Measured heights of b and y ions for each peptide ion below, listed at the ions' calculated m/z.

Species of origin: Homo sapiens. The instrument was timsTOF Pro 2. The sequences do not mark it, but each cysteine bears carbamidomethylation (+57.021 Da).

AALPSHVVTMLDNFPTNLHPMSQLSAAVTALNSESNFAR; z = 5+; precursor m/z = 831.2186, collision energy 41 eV
246.156 (30%) "y_2"
256.166 (35%) "b_3"
393.224 (54%) "y_3"
405.691 (20%) "y_7^2"
440.250 (29%) "b_5"
462.712 (3%) "y_8^2"
504.271 (40%) "b_10^2"
507.267 (36%) "y_4"
519.254 (47%) "y_9^2"
560.813 (50%) "b_11^2"
577.309 (25%) "b_6"
594.299 (78%) "y_5"
605.297 (46%) "y_11^2"
618.326 (39%) "b_12^2"
654.831 (39%) "y_12^2"
675.348 (60%) "b_13^2"
676.378 (26%) "b_7"
723.342 (49%) "y_6"
725.868 (28%) "y_14^2"
748.882 (43%) "b_14^2"
769.384 (25%) "y_15^2"
775.446 (24%) "b_8"
810.374 (69%) "y_7"
876.494 (37%) "b_9"
924.417 (100%) "y_8"
961.496 (34%) "b_18^2"
998.991 (35%) "y_19^2"
1007.534 (81%) "b_10"
1037.501 (49%) "y_9"
1047.518 (36%) "y_20^2"
1108.538 (34%) "y_10"
1116.047 (32%) "y_21^2"
1120.618 (18%) "b_11"
1172.589 (14%) "y_22^2"
1209.586 (28%) "y_11"
1229.611 (25%) "y_23^2"
1235.645 (15%) "b_12"
1251.617 (43%) "b_23^2"
1308.654 (40%) "y_12"
1349.688 (22%) "b_13"
1351.675 (31%) "b_25^2"
1496.757 (8%) "b_14"
1614.831 (3%) "b_31^2"

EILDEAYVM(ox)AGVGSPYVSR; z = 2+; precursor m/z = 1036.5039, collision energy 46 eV
243.134 (54%) "b_2"
471.245 (58%) "b_4"
524.283 (69%) "y_4"
600.288 (59%) "b_5"
621.336 (86%) "y_5"
671.325 (55%) "b_6"
708.367 (37%) "y_6"
765.389 (46%) "y_7"
834.388 (51%) "b_7"
864.457 (33%) "y_8"
921.479 (85%) "y_9"
992.516 (90%) "y_10"
1080.492 (42%) "b_9"
1139.551 (100%) "y_11"
1151.529 (41%) "b_10"
1238.620 (64%) "y_12"
1307.619 (50%) "b_12"
1401.683 (8%) "y_13"
1451.672 (59%) "b_14"

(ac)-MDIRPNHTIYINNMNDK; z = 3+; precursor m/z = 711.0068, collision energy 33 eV
262.140 (40%) "y_2"
289.085 (28%) "b_2"
376.183 (76%) "y_3"
453.716 (59%) "b_7^2"
504.240 (100%) "b_8^2"
507.223 (77%) "y_4"
558.270 (44%) "b_4"
560.782 (62%) "b_9^2"
621.266 (54%) "y_5"
642.314 (64%) "b_10^2"
655.323 (39%) "b_5"
681.827 (63%) "y_11^2"
698.856 (56%) "b_11^2"
735.309 (50%) "y_6"
755.877 (21%) "b_12^2"
769.366 (62%) "b_6"
812.899 (50%) "b_13^2"
848.393 (51%) "y_7"
865.426 (40%) "y_14^2"
878.419 (40%) "b_14^2"
906.425 (68%) "b_7"
935.440 (51%) "b_15^2"
979.481 (29%) "y_16^2"
992.954 (53%) "b_16^2"
1007.473 (32%) "b_8"
1011.456 (56%) "y_8"
1120.557 (19%) "b_9"
1124.541 (71%) "y_9"
1225.588 (47%) "y_10"

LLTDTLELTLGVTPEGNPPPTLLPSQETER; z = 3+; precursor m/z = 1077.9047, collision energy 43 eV
405.209 (26%) "y_3"
534.252 (10%) "y_4"
544.298 (44%) "b_5"
635.836 (40%) "y_11^2"
657.382 (42%) "b_6"
662.310 (27%) "y_5"
684.362 (26%) "y_12^2"
732.888 (100%) "y_13^2"
749.342 (27%) "y_6"
786.424 (29%) "b_7"
789.910 (28%) "y_14^2"
846.395 (35%) "y_7"
899.508 (34%) "b_8"
931.468 (51%) "y_17^2"
959.479 (21%) "y_8"
981.992 (72%) "y_18^2"
1000.556 (32%) "b_9"
1031.526 (10%) "y_19^2"
1060.037 (42%) "y_20^2"
1072.563 (51%) "y_9"
1113.640 (29%) "b_10"
1116.579 (43%) "y_21^2"
1167.103 (36%) "y_22^2"
1170.662 (18%) "b_11"
1223.645 (34%) "y_23^2"
1269.730 (26%) "b_12"
1270.664 (4%) "y_11"
1367.717 (38%) "y_12"
1370.778 (15%) "b_13"
1464.769 (25%) "y_13"
1503.269 (4%) "y_28^2"
1578.812 (23%) "y_14"

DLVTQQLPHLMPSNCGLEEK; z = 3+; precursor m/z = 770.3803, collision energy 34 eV
229.118 (23%) "b_2"
276.155 (15%) "y_2"
328.187 (11%) "b_3"
429.234 (17%) "b_4"
516.777 (15%) "b_9^2"
517.235 (23%) "y_9^2"
518.282 (10%) "y_4"
557.293 (24%) "b_5"
573.319 (22%) "b_10^2"
639.297 (13%) "y_11^2"
685.352 (31%) "b_6"
687.366 (11%) "b_12^2"
707.826 (29%) "y_12^2"
735.334 (20%) "y_6"
756.353 (41%) "y_13^2"
798.436 (13%) "b_7"
812.895 (44%) "y_14^2"
876.924 (37%) "y_15^2"
936.409 (14%) "y_8"
940.953 (33%) "y_16^2"
952.971 (17%) "b_17^2"
991.477 (100%) "y_17^2"
1033.462 (34%) "y_9"
1041.011 (29%) "y_18^2"
1145.631 (19%) "b_10"
1164.502 (13%) "y_10"
1276.672 (5%) "b_11"
1414.645 (10%) "y_12"
1511.698 (11%) "y_13"

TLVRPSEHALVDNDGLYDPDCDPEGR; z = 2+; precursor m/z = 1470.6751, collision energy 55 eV
458.236 (100%) "y_4"
567.361 (9%) "b_5"
733.293 (48%) "y_6"
848.320 (34%) "y_7"
945.373 (41%) "y_8"

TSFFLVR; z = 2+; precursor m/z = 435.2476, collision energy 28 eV
274.187 (37%) "y_2"
387.271 (22%) "y_3"
534.340 (66%) "y_4"
596.308 (52%) "b_5"
681.408 (100%) "y_5"
768.440 (80%) "y_6"

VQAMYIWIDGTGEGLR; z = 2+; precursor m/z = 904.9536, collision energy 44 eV
228.134 (68%) "b_2"
299.171 (100%) "b_3"
345.224 (65%) "y_3"
430.212 (33%) "b_4"
531.289 (34%) "y_5"
593.275 (74%) "b_5"
632.336 (57%) "y_6"
689.358 (43%) "y_7"
706.359 (36%) "b_6"
804.385 (27%) "y_8"
892.439 (39%) "b_7"
917.469 (62%) "y_9"
1005.523 (21%) "b_8"
1103.548 (36%) "y_10"
1120.550 (28%) "b_9"
1216.632 (25%) "y_11"
1379.695 (50%) "y_12"

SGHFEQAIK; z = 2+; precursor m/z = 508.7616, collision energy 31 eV
282.120 (71%) "b_3"
331.234 (43%) "y_3"
429.188 (18%) "b_4"
459.293 (39%) "y_4"
558.231 (29%) "b_5"
588.335 (15%) "y_5"
686.289 (100%) "b_6"
735.404 (87%) "y_6"
757.326 (82%) "b_7"
870.410 (22%) "b_8"
872.462 (29%) "y_7"
929.484 (13%) "y_8"

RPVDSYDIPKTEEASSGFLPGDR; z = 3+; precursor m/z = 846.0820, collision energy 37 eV
347.167 (50%) "y_3"
444.220 (38%) "y_4"
468.257 (66%) "b_4"
503.751 (79%) "y_10^2"
557.304 (45%) "y_5"
632.794 (7%) "y_12^2"
636.833 (82%) "b_11^2"
701.354 (73%) "b_12^2"
704.373 (50%) "y_6"
718.352 (54%) "b_6"
761.394 (49%) "y_7"
765.875 (70%) "b_13^2"
795.892 (65%) "y_15^2"
801.394 (60%) "b_14^2"
833.379 (62%) "b_7"
848.426 (38%) "y_8"
852.434 (78%) "y_16^2"
888.426 (75%) "b_16^2"
916.937 (69%) "b_17^2"
935.458 (90%) "y_9"
946.463 (100%) "b_8"
990.471 (80%) "b_18^2"
1006.495 (53%) "y_10"
1047.013 (88%) "b_19^2"
1135.538 (36%) "y_11"
1142.042 (75%) "y_21^2"
1181.563 (61%) "b_22^2"
1190.569 (67%) "y_22^2"
1264.580 (48%) "y_12"
1272.658 (19%) "b_11"
1365.628 (15%) "y_13"

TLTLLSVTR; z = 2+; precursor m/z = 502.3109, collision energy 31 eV
276.167 (40%) "y_2"
375.235 (18%) "y_3"
462.267 (86%) "y_4"
542.355 (31%) "b_5"
575.351 (46%) "y_5"
688.435 (26%) "y_6"
789.483 (100%) "y_7"